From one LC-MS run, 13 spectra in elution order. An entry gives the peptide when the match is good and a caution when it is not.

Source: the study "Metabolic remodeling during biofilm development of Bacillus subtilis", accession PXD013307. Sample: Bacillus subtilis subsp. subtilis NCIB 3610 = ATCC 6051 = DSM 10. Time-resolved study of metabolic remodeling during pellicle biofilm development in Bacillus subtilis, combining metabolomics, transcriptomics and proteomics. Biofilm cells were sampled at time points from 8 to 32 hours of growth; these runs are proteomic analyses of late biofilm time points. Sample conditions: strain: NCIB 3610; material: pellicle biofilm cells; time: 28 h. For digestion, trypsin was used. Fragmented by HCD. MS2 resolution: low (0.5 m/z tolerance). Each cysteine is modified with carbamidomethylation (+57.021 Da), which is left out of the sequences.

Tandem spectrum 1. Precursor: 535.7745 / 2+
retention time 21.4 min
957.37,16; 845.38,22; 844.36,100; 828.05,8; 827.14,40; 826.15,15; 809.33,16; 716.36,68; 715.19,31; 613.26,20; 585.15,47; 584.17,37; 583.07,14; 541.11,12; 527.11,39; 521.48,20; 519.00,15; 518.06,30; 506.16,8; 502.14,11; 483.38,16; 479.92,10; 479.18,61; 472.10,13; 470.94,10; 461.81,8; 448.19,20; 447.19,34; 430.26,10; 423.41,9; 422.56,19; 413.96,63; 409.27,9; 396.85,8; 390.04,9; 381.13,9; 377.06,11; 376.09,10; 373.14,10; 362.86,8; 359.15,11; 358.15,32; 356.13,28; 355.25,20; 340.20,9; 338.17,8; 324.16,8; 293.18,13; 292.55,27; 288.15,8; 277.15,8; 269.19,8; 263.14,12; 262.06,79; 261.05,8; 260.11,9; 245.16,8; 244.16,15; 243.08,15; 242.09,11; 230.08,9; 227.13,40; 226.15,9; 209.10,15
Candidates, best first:
#1 ILQMHAN[+0.9840]SR - 95%
Interpreted peaks:
* 209.10 = b2-H2O
* 227.13 = b2
* 262.06 = y2
* 293.18 = y5++
* 338.17 = b3-NH3
* 355.25 = b3
* 377.06 = y3
* 448.19 = y4
* 479.18 = y8++
* 527.11 = prec-H2O++
* 585.15 = y5
* 716.36 = y6
* 809.33 = b7
* 844.36 = y7
* 845.38 = y7 isotope
* 957.37 = y8

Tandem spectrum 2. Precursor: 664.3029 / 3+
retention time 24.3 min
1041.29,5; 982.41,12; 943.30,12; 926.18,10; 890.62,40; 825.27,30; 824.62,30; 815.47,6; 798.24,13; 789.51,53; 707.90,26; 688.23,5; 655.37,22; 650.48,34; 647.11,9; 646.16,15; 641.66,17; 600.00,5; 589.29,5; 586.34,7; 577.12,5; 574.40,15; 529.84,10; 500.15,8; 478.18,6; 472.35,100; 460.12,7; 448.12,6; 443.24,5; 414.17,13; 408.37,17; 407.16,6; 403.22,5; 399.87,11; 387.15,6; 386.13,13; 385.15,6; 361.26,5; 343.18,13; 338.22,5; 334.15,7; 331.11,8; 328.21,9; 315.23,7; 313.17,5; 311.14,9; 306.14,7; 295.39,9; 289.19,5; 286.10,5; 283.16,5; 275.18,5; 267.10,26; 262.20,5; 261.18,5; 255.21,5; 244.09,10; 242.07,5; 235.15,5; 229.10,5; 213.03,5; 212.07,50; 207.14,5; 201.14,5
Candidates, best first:
#1 GT[-18.0106]AMAYDQIDGAPEERER - 85%
Interpreted peaks:
* 212.07 = b3
* 295.39 = y4++
* 343.18 = b4
* 386.13 = a5
* 408.37 = y6++
* 414.17 = b5
* 443.24 = y3-NH3
* 460.12 = y3
* 472.35 = y12+++ or y8++
* 529.84 = y9++
* 586.34 = y10++
* 589.29 = y4
* 650.48 = y11++
* 707.90 = y12++
* 789.51 = y13++
* 798.24 = y6-NH3
* 815.47 = y6
* 825.27 = y14++
* 890.62 = y15++
* 926.18 = y16++
* 943.30 = y8

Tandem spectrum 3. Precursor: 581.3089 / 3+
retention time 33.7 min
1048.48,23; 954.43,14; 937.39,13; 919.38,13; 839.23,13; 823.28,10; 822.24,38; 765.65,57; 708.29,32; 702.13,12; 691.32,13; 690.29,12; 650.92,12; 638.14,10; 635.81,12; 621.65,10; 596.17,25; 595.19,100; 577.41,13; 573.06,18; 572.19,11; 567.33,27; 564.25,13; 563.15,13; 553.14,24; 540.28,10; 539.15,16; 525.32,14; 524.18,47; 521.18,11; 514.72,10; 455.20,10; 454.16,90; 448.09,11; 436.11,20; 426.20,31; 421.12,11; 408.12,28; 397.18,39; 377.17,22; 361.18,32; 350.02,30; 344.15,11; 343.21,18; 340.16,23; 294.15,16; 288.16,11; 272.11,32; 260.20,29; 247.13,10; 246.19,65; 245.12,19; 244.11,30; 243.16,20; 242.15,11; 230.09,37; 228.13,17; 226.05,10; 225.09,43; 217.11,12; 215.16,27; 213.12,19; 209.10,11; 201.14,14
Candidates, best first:
#1 VLNDFAKN[+0.9840]HEALEIK - 95%
Interpreted peaks:
* 213.12 = b2
* 242.15 = y2-H2O
* 260.20 = y2
* 572.19 = b5-NH3
* 577.41 = y10++
* 650.92 = y11++
* 708.29 = y12++
* 765.65 = y13++
* 822.24 = y14++
* 954.43 = y8

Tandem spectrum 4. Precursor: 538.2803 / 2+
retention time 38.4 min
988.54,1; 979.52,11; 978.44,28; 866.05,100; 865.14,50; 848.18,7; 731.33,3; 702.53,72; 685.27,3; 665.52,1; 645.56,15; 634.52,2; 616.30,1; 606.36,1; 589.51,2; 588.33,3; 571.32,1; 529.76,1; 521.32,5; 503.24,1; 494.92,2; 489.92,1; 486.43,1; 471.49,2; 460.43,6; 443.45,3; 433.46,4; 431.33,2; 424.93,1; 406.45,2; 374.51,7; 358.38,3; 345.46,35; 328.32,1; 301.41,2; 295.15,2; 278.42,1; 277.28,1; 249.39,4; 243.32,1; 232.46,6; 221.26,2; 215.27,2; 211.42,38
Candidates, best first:
#1 PIYGGQDIGR - 99%
Interpreted peaks:
* 211.42 = b2
* 232.46 = y2
* 345.46 = y3
* 374.51 = b3
* 433.46 = y8++
* 443.45 = y4-NH3
* 460.43 = y4
* 588.33 = y5
* 589.51 = y5 isotope
* 645.56 = y6
* 702.53 = y7
* 731.33 = b7
* 978.44 = y9
* 979.52 = y9 isotope

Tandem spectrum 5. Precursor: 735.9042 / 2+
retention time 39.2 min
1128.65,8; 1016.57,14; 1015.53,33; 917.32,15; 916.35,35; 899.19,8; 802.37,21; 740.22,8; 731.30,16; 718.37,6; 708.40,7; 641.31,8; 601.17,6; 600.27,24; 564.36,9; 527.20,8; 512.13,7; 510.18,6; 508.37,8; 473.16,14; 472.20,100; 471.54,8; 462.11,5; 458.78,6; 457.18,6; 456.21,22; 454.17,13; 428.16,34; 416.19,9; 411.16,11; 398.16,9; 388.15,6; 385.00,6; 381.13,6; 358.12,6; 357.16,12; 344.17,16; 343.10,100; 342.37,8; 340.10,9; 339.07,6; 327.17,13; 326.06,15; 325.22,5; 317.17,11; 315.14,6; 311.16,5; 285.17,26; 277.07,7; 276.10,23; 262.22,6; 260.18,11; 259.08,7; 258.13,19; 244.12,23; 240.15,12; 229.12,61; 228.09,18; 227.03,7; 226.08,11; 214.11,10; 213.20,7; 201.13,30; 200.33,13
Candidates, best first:
#1 VENIVNAMKPVEK - 99%
Interpreted peaks:
* 201.13 = a2
* 229.12 = b2
* 258.13 = y2-H2O
* 276.10 = y2
* 315.14 = a3
* 325.22 = b3-H2O
* 326.06 = b3-NH3
* 343.10 = b3
* 357.16 = y3-H2O or y6-H2O++
* 428.16 = a4
* 454.17 = y4-H2O
* 456.21 = b4
* 457.18 = b4 isotope
* 458.78 = y8++
* 472.20 = y4
* 473.16 = y4 isotope
* 508.37 = y9++
* 527.20 = a5
* 600.27 = y5
* 601.17 = y5 isotope
* 641.31 = a6
* 731.30 = y6
* 740.22 = b7
* 802.37 = y7
* 916.35 = y8
* 917.32 = y8 isotope
* 1015.53 = y9
* 1016.57 = y9 isotope
* 1128.65 = y10

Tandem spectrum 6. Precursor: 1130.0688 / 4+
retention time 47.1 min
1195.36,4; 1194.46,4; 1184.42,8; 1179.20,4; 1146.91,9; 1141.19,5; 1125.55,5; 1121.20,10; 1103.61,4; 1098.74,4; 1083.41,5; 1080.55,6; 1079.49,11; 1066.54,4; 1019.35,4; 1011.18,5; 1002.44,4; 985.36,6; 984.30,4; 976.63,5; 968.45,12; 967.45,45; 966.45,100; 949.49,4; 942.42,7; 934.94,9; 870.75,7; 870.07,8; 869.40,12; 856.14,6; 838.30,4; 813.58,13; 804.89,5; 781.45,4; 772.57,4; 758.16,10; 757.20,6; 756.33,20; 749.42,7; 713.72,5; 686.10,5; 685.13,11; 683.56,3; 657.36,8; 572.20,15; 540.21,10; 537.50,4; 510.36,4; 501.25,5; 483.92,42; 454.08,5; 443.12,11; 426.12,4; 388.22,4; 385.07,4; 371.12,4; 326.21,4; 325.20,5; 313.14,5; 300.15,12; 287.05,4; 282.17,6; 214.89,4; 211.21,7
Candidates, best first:
#1 LADLM[+15.9949]EEHKTELAQLETLDNGKPINETTNGDIPLAIEHMR selected as M+1 - 80%
#2 LADLM[+15.9949]EEHKTELAQLETLDN[+0.9840]GKPINETTNGDIPLAIEHMR - 15%
The 1 Da shift has two readings: isotope or deamidation.
Interpreted peaks, assuming the first:
* 282.17 = b3-H2O
* 300.15 = b3
* 443.12 = y3
* 483.92 = y8++
* 540.21 = y9++
* 572.20 = y4
* 657.36 = b11++
* 685.13 = y5
* 686.10 = y5 isotope
* 749.42 = b13++
* 756.33 = y6
* 757.20 = y6 isotope
* 813.58 = b14++
* 869.40 = y7
* 934.94 = b16++ or b25-H2O+++
* 966.45 = y8
* 967.45 = y8 isotope
* 1079.49 = y9
* 1080.55 = y9 isotope
* 1083.41 = b9
* 1103.61 = y20++
* 1146.91 = b20-H2O++ or b31+++
* 1184.42 = b10 or b21++

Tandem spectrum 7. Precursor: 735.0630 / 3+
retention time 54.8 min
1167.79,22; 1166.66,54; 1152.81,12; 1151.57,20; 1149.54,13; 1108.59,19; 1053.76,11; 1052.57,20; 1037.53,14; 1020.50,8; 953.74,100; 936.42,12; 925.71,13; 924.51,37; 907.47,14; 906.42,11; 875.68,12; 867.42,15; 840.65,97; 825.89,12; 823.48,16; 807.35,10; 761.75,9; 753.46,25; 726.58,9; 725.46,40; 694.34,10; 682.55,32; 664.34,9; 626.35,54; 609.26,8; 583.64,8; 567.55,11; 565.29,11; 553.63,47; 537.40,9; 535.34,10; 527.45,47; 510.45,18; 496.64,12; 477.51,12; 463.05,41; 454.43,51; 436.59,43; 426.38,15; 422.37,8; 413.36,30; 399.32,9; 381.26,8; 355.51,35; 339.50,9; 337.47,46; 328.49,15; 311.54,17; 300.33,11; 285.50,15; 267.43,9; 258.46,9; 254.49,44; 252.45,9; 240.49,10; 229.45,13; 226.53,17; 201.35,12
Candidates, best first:
#1 PGVTVVEANGINVLDVVNHEK - 99%
Interpreted peaks:
* 254.49 = b3
* 355.51 = b4
* 413.36 = y3
* 454.43 = b5
* 463.05 = b10++
* 477.51 = y8++
* 510.45 = y4-NH3 or b11-H2O++
* 527.45 = y4
* 553.63 = b6
* 567.55 = b12-H2O++
* 682.55 = b7 or b14++
* 725.46 = y6
* 726.58 = y6 isotope
* 753.46 = b8
* 761.75 = y14++
* 823.48 = y7-NH3
* 840.65 = y7
* 867.42 = b9 or y16-NH3++
* 875.68 = y16++
* 924.51 = b10
* 925.71 = b10 isotope
* 953.74 = y8
* 1037.53 = b11
* 1052.57 = y9
* 1151.57 = b12
* 1166.66 = y10
* 1167.79 = y10 isotope

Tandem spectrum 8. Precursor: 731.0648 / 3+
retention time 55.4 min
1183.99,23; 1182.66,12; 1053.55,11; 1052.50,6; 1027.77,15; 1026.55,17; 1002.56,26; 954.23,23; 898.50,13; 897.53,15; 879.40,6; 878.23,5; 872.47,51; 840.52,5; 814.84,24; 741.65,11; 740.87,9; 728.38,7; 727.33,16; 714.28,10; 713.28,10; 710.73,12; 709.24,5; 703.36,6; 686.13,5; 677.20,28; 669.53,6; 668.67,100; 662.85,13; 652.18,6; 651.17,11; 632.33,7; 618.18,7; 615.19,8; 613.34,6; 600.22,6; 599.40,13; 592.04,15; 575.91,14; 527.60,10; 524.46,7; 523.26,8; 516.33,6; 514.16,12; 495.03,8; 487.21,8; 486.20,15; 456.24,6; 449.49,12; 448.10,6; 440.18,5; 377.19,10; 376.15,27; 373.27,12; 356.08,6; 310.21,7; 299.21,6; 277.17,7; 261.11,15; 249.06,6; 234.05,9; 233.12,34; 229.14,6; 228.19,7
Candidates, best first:
#1 TSPYDFQGLGVEGLQILK[+70.0419]R - 75%
Interpreted peaks:
* 373.27 = y2
* 376.15 = y9+++
* 449.49 = y7++
* 486.20 = y3
* 592.04 = y10++
* 599.40 = y4
* 600.22 = y4 isotope
* 668.67 = y17+++
* 677.20 = y12++
* 727.33 = y5
* 728.38 = y5 isotope
* 740.87 = y13++
* 814.84 = y14++
* 840.52 = y6
* 872.47 = y15++
* 878.23 = b8-H2O
* 897.53 = y7
* 1026.55 = y8
* 1182.66 = y10

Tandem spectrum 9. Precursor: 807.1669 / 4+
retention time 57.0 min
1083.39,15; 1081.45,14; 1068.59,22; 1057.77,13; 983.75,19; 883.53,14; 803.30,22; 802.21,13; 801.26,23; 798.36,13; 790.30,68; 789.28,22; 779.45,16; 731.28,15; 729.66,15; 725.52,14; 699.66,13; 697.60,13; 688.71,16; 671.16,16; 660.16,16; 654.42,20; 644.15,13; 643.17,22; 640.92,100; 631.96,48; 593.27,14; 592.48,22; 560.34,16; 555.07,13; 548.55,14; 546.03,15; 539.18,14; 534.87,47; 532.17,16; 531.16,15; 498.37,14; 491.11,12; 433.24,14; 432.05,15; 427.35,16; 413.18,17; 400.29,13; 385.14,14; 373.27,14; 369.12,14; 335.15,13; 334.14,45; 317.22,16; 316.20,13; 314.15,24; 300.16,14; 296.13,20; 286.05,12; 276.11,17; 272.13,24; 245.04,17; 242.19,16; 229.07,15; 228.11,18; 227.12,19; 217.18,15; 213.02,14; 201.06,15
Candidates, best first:
#1 VAAPDTVFPFSQAESVWLPN[+0.9840]HKDVLETAR - 90%
Interpreted peaks:
* 242.19 = b3
* 534.87 = y9++
* 592.48 = y10++
* 640.92 = y11++
* 654.42 = b7
* 697.60 = y12++
* 790.30 = y13++
* 801.26 = b8
* 802.21 = b8 isotope
* 883.53 = y15++
* 983.75 = y17++
* 1068.59 = y9

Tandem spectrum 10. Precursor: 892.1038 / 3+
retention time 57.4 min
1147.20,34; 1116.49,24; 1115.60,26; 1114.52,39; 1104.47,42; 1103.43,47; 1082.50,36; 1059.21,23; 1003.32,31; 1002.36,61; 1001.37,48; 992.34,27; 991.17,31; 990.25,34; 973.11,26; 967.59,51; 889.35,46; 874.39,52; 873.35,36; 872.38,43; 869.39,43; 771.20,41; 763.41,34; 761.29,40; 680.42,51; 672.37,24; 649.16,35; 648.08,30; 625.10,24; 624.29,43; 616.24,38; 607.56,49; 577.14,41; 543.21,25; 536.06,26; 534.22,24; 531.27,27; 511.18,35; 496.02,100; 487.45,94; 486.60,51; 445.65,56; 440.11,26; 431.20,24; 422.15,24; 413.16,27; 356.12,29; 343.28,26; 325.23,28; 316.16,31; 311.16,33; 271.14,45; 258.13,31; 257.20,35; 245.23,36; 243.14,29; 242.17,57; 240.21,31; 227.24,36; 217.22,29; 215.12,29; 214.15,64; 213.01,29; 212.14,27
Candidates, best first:
#1 CSREDLQTLQQLSIETFNDTFK selected as M+1 - 99%
Interpreted peaks:
* 616.24 = b10++
* 624.29 = y5
* 648.08 = b5
* 680.42 = b11++
* 761.29 = b6
* 771.20 = y6
* 872.38 = y7
* 889.35 = b7
* 1001.37 = y8
* 1082.50 = b18++
* 1103.43 = b9
* 1114.52 = y9
* 1115.60 = y9 isotope

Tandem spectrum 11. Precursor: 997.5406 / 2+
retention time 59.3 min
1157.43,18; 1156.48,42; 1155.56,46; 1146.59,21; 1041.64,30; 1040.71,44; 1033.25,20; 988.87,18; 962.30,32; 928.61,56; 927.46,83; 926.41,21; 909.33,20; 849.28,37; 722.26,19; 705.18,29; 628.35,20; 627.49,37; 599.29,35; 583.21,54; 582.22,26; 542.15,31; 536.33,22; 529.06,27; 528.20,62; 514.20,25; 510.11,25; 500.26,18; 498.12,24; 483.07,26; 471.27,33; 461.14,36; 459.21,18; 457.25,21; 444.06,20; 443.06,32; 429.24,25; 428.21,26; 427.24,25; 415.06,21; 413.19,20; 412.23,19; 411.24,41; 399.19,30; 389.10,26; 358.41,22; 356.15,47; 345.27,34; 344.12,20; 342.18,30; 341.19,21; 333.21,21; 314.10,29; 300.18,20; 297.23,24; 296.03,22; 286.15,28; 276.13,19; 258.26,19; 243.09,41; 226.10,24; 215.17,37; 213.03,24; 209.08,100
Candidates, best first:
#1 ELADVVLVDIPQ[+0.9840]LENPTK - 80%
#2 ELADVVLVDIPQLEN[+0.9840]PTK - 10%
Too few site-determining ions to place the modification firmly.
Interpreted peaks, assuming the first:
* 215.17 = a2
* 243.09 = b2
* 286.15 = a3
* 296.03 = b3-H2O
* 314.10 = b3
* 345.27 = y3
* 411.24 = b4-H2O
* 459.21 = y4
* 500.26 = a5
* 510.11 = b5-H2O
* 528.20 = b5
* 529.06 = b5 isotope
* 627.49 = b6
* 628.35 = b6 isotope
* 722.26 = b7-H2O
* 927.46 = y8
* 928.61 = y8 isotope
* 1040.71 = y9
* 1041.64 = y9 isotope
* 1146.59 = b11-H2O
* 1155.56 = y10
* 1156.48 = y10 isotope

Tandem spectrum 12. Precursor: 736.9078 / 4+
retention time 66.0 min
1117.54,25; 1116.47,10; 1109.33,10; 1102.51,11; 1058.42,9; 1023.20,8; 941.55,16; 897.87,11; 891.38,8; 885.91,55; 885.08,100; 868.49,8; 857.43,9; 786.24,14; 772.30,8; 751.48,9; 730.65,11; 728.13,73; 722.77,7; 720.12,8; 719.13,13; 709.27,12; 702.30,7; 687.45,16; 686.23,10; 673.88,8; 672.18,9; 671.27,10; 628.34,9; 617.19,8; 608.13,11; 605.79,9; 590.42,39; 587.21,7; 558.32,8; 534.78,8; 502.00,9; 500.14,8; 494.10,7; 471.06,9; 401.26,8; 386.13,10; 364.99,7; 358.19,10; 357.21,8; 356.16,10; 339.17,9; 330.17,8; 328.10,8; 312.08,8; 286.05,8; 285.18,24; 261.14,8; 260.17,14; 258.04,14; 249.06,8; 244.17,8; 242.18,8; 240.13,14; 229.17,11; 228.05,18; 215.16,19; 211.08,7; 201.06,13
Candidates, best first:
#1 LTNGIEVTAYIPGIGHNLQEHSVVLIR selected as M+1 - 85%
Interpreted peaks:
* 215.16 = b2
* 312.08 = b3-NH3
* 358.19 = a4
* 386.13 = b4
* 401.26 = y3
* 558.32 = y15+++
* 590.42 = y16+++
* 628.34 = b6
* 722.77 = y12++
* 751.48 = y13++
* 885.08 = y16++
* 941.55 = y17++
* 1023.20 = y18++
* 1109.33 = y20++

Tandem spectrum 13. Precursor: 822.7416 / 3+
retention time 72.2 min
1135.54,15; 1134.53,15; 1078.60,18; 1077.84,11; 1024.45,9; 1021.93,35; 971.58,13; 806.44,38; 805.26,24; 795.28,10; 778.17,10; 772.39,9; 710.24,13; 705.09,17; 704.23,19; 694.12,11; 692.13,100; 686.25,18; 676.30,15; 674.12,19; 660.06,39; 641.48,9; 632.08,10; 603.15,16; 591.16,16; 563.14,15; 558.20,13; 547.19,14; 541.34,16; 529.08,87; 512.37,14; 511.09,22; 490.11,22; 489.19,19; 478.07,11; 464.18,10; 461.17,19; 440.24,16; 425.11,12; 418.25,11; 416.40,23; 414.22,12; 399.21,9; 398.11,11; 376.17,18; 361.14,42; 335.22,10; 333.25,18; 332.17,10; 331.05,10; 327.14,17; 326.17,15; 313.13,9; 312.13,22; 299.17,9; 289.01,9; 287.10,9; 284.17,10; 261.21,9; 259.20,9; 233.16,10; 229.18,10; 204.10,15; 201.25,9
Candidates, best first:
#1 TPILGLDVWEHAYYLNYQ[+0.9840]NR - 20%
#2 TPILGLDVWEHAYYLN[+0.9840]YQNR - 5%
#3 TPILGLDVWEHAYYLNYQN[+0.9840]R - 5%
Too few site-determining ions to place the modification firmly.
Interpreted peaks, assuming the first:
* 284.17 = a3
* 289.01 = y2
* 312.13 = b3
* 418.25 = y3
* 425.11 = b4
* 563.14 = b10++ or y4-H2O
* 710.24 = b7
* 971.58 = y7
* 1021.93 = y16++
* 1134.53 = y8